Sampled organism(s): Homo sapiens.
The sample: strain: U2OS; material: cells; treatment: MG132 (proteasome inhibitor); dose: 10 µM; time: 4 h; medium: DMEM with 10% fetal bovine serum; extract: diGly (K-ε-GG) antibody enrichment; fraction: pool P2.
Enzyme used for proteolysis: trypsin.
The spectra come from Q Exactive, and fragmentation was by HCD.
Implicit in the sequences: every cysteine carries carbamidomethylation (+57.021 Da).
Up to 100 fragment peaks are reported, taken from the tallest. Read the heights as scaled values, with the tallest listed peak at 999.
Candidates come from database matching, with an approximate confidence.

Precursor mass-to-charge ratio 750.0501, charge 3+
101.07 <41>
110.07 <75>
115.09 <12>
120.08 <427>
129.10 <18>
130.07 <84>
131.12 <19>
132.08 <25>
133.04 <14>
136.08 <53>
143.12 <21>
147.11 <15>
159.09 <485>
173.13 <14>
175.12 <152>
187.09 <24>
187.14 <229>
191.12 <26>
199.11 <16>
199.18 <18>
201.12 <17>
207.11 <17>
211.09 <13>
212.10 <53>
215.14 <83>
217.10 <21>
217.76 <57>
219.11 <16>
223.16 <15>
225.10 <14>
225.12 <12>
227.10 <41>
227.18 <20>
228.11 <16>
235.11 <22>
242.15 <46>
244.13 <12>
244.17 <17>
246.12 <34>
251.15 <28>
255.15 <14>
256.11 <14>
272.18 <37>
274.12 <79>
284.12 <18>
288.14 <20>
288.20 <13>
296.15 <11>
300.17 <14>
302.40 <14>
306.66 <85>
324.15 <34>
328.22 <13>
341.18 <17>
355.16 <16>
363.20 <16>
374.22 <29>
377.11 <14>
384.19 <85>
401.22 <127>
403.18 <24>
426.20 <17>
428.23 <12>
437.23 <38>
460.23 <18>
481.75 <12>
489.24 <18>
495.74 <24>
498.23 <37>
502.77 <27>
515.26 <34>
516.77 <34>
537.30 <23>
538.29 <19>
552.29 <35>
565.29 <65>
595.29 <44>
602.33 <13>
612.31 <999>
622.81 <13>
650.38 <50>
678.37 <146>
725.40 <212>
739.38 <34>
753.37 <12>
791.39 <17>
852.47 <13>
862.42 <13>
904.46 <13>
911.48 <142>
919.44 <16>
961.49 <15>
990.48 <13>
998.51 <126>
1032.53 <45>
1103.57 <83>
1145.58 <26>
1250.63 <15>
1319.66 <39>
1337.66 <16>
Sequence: LQWHLPEGAAFSWLPNPER
Probability correct: 0.99
Runners-up: none in contention
Modifications: none
Precursor error: +2.6 ppm
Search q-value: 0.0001
Protein: Unconventional myosin-XIX (MYO19, Q96H55)
Explained peaks: y5 = 612.31 | imm W = 159.09 | imm F = 120.08 | y6 = 725.40 | y1 = 175.12 | b5 = 678.37 | y7 = 911.48 | y3 = 401.22 | y8 = 998.51 | y3-17 = 384.19 | y5^2 = 306.66 | b10 = 1103.57 | internal-SW = 274.12 | imm H = 110.07 | b4 = 565.29 | internal-PN = 212.10 | a5 = 650.38 | b2 = 242.15 | b9 = 1032.53 | y5-17 = 595.29 | imm Q = 101.07 | internal-PE = 227.10 | b12-18 = 1319.66 | internal-WHL = 437.23 | internal-WL-28 = 272.18 | y4-17 = 498.23 | b10^2 = 552.29 | internal-SW-28 = 246.12 | y4 = 515.26 | internal-WH = 324.15 | b9^2 = 516.77 | internal-HL = 251.15 | y9 = 1145.58 | internal-AF-28 = 191.12 | a4 = 537.30 | internal-FS = 235.11 | internal-FS-18 = 217.10 | internal-PEG = 284.12 | internal-PEGAA = 426.20 | internal-FS-28 = 207.11 | y6^2 = 363.20 | b12 = 1337.66 | internal-AF = 219.11 | internal-PE-28 = 199.11 | internal-PEGA = 355.16 | b8 = 961.49 | b11 = 1250.63 | internal-HL-28 = 223.16 | internal-WL = 300.17 | internal-SW-18 = 256.11 | b7 = 904.46 | b13-18^2 = 753.37 | b3 = 428.23 | b2-17 = 225.12 | internal-WH-28 = 296.15
Likely also present: TLLIVSHDQGFLDDVCTDIIHLDAQR, charge 4, m/z 749.38; its peaks: b2 = 215.14 | b3 = 328.22 | y3 = 374.22 | y4 = 489.24 | y5 = 602.33 | y6 = 739.38 | y7 = 852.47